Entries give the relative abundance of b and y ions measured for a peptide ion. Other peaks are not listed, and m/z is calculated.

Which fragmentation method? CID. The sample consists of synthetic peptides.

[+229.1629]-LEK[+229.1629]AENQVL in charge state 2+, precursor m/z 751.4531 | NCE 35
• 636.3716 — 100 (b7^2)
• 685.9058 — 89 (b8^2)
• 515.3209 — 14 (b5^2)
• 572.3423 — 12 (b6^2)
• 1030.6094 — 6 (y7)
• 472.2969 — 4 (b2)
• 1029.6345 — 4 (b5)
• 450.7996 — 3 (b4^2)
• 1143.6774 — 3 (b6)
• 1159.6520 — 3 (y8)
• 343.2543 — 2 (b1)
• 829.5547 — 2 (b3)
• 900.5919 — 2 (b4)

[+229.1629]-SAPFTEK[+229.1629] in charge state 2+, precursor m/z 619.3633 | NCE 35
• 850.4872 — 100 (y5)
• 376.2757 — 43 (y1)
• 388.2393 — 38 (b2)
• 317.2022 — 31 (b1)
• 862.4508 — 22 (b6)
• 921.5243 — 20 (y6)
• 606.3660 — 17 (y3)
• 505.3183 — 11 (y2)
• 753.4344 — 7 (y4)
• 377.2209 — 6 (y4^2)
• 733.4082 — 6 (b5)
• 632.3605 — 5 (b4)
• 425.7472 — 2 (y5^2)
• 461.2658 — 2 (y6^2)
• 485.2921 — 2 (b3)

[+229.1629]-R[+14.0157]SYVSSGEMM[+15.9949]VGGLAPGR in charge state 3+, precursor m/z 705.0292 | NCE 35
• 627.3573 — 100 (y7)
• 620.8133 — 70 (b9^2)
• 694.3310 — 69 (b10^2)
• 555.2931 — 58 (b8^2)
• 892.9473 — 51 (b15^2)
• 743.8652 — 50 (b11^2)
• 726.4257 — 45 (y8)
• 772.3760 — 26 (b12^2)
• 570.3358 — 25 (y6)
• 329.1932 — 23 (y3)
• 400.2870 — 22 (b1)
• 800.8867 — 21 (b13^2)
• 682.8185 — 19 (y14^2)
• 857.4287 — 19 (b14^2)
• 873.4611 — 16 (y9)
• 1109.5789 — 16 (b8)
• 941.4736 — 11 (b16^2)
• 513.3143 — 9 (y5)
• 980.5363 — 8 (b7)
• 1004.5016 — 8 (y10)
• 1240.6194 — 8 (b9)
• 650.3823 — 6 (b3)
• 749.4507 — 6 (b4)
• 969.9844 — 6 (b17^2)
• 462.2610 — 5 (b6^2)
• 490.7718 — 5 (b7^2)
• 836.4828 — 5 (b5)
• 363.7165 — 3 (y8^2)
• 502.7544 — 3 (y10^2)
• 567.2758 — 3 (y11^2)
• 639.3025 — 3 (y13^2)
• 732.3527 — 3 (y15^2)
• 813.8843 — 3 (y16^2)
• 923.5148 — 3 (b6)
• 325.6948 — 2 (b3^2)
• 375.2290 — 2 (b4^2)
• 418.7450 — 2 (b5^2)
• 437.2342 — 2 (y9^2)
• 487.3190 — 2 (b2)
• 1387.6548 — 2 (b10)
• 285.6715 — 1 (y6^2)
• 1133.5442 — 1 (y11)
• 1190.5657 — 1 (y12)

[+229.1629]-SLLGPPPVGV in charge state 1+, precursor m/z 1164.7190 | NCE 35
• 990.6185 — 100 (b8)
• 565.3344 — 81 (y6)
• 600.3918 — 58 (b4)
• 543.3704 — 53 (b3)
• 1047.6400 — 50 (b9)
• 468.2816 — 33 (y5)
• 622.3559 — 26 (y7)
• 430.2863 — 23 (b2)
• 697.4446 — 23 (b5)
• 794.4974 — 9 (b6)
• 735.4399 — 8 (y8)
• 848.5240 — 7 (y9)
• 371.2289 — 4 (y4)
• 891.5501 — 2 (b7)

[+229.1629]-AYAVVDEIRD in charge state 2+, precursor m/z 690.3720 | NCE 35
• 848.4716 — 100 (b6)
• 532.2725 — 84 (y4)
• 634.3762 — 80 (b4)
• 535.3077 — 10 (b3)
• 733.4446 — 10 (b5)
• 403.2299 — 8 (y3)
• 977.5141 — 6 (b7)
• 301.2073 — 5 (b1)
• 464.2707 — 5 (b2)
• 916.4734 — 5 (y8)
• 1079.5367 — 5 (y9)
• 647.2995 — 3 (y5)
• 845.4363 — 3 (y7)
• 290.1459 — 2 (y2)
• 746.3679 — 2 (y6)

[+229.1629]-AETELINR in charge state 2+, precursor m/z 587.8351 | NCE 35
• 660.3402 — 100 (b4)
• 515.3300 — 89 (y4)
• 773.4243 — 85 (b5)
• 886.5083 — 66 (b6)
• 745.4203 — 51 (y6)
• 1000.5513 — 49 (b7)
• 430.2499 — 45 (b2)
• 531.2976 — 27 (b3)
• 874.4629 — 23 (y7)
• 301.2073 — 17 (b1)
• 402.2459 — 16 (y3)
• 175.1190 — 12 (y1)
• 373.2138 — 10 (y6^2)
• 644.3726 — 9 (y5)
• 289.1619 — 6 (y2)
• 322.6899 — 1 (y5^2)
• 437.7351 — 1 (y7^2)

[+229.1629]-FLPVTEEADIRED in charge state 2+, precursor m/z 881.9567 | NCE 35
• 815.4379 — 100 (b12^2)
• 1231.6407 — 94 (b9)
• 532.2725 — 90 (y4)
• 1273.5907 — 62 (y11)
• 490.3227 — 45 (b2)
• 750.9166 — 41 (b11^2)
• 377.2386 — 23 (b1)
• 787.4915 — 17 (b5)
• 686.4438 — 10 (b4)
• 718.3366 — 10 (y6)
• 1045.5768 — 10 (b7)
• 847.3792 — 9 (y7)
• 1386.6747 — 9 (y12)
• 488.7145 — 7 (y8^2)
• 539.2384 — 7 (y9^2)
• 916.5341 — 7 (b6)
• 1077.4695 — 6 (y9)
• 1116.6139 — 6 (b8)
• 587.3754 — 5 (b3)
• 647.2995 — 5 (y5)
• 976.4218 — 4 (y8)
• 419.1885 — 3 (y3)
• 693.8410 — 3 (y12^2)
• 1344.7249 — 3 (b10)
• 588.7726 — 2 (y10^2)
• 1176.5378 — 2 (y10)
• 359.6719 — 1 (y6^2)

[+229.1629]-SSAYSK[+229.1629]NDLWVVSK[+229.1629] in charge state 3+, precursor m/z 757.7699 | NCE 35
• 656.3509 — 100 (b8^2)
• 805.9326 — 30 (b10^2)
• 712.8929 — 26 (b9^2)
• 855.4668 — 26 (b11^2)
• 960.6080 — 24 (y6)
• 562.3762 — 17 (y3)
• 661.4446 — 16 (y4)
• 463.3078 — 13 (y2)
• 847.5239 — 13 (y5)
• 905.0010 — 13 (b12^2)
• 376.2757 — 5 (y1)
• 978.0538 — 5 (y13^2)
• 598.8374 — 4 (b7^2)
• 899.0192 — 4 (y11^2)
• 541.8160 — 3 (b6^2)
• 638.3347 — 3 (b4)
• 725.3668 — 3 (b5)
• 817.4875 — 3 (y10^2)
• 934.5377 — 3 (y12^2)
• 948.5170 — 3 (b13^2)
• 475.2714 — 2 (b3)
• 317.2022 — 1 (b1)
• 404.2343 — 1 (b2)
• 773.9715 — 1 (y9^2)
• 1075.6349 — 1 (y7)
• 1189.6779 — 1 (y8)

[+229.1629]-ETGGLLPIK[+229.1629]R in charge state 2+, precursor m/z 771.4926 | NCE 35
• 742.5137 — 100 (y4)
• 800.4716 — 79 (b6)
• 687.3875 — 74 (b5)
• 1183.7725 — 70 (y9)
• 592.3898 — 58 (y9^2)
• 1367.8662 — 42 (b9)
• 684.4368 — 40 (b9^2)
• 359.2128 — 39 (b1)
• 855.5977 — 39 (y5)
• 1082.7247 — 37 (y8)
• 574.3034 — 29 (b4)
• 1025.7032 — 20 (y7)
• 460.2605 — 17 (b2)
• 1010.6083 — 12 (b8)
• 517.2819 — 10 (b3)
• 968.6818 — 10 (y6)
• 532.3768 — 7 (y2)
• 541.8660 — 5 (y8^2)
• 513.3553 — 4 (y7^2)
• 645.4609 — 4 (y3)
• 897.5243 — 4 (b7)
• 428.3025 — 2 (y5^2)
• 484.8445 — 1 (y6^2)

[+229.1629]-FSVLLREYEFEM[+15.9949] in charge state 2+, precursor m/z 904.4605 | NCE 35
• 821.9376 — 100 (b11^2)
• 683.8820 — 32 (b9^2)
• 757.4163 — 21 (b10^2)
• 789.5072 — 16 (b5)
• 863.3127 — 16 (y6)
• 676.4232 — 11 (b4)
• 563.3391 — 5 (b3)
• 619.3608 — 5 (b8^2)
• 1366.7568 — 5 (b9)

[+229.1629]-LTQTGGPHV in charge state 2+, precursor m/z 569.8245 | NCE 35
• 511.2850 — 100 (b8^2)
• 787.4511 — 30 (b6)
• 730.4297 — 9 (b5)
• 352.1979 — 6 (y3)
• 255.1452 — 4 (y2)
• 466.2408 — 4 (y5)
• 673.4082 — 4 (b4)
• 796.3948 — 4 (y8)
• 343.2543 — 3 (b1)
• 409.2194 — 3 (y4)
• 884.5039 — 3 (b7)
• 444.3019 — 2 (b2)

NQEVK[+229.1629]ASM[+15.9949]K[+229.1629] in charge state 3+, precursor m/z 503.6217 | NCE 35
• 633.8782 — 100 (y7^2)
• 519.8228 — 89 (y5^2)
• 569.3569 — 83 (y6^2)
• 610.3431 — 73 (y3)
• 450.2610 — 68 (b6^2)
• 523.3112 — 67 (y2)
• 414.7425 — 51 (b5^2)
• 681.3802 — 50 (y4)
• 471.2198 — 47 (b4)
• 493.7770 — 45 (b7^2)
• 376.2757 — 36 (y1)
• 243.1088 — 32 (b2)
• 372.1514 — 28 (b3)
• 567.2947 — 18 (b8^2)
• 341.1938 — 8 (y4^2)
• 305.6752 — 6 (y3^2)
• 828.4777 — 4 (b5)
• 262.1592 — 3 (y2^2)
• 697.9075 — 1 (y8^2)
• 899.5148 — 1 (b6)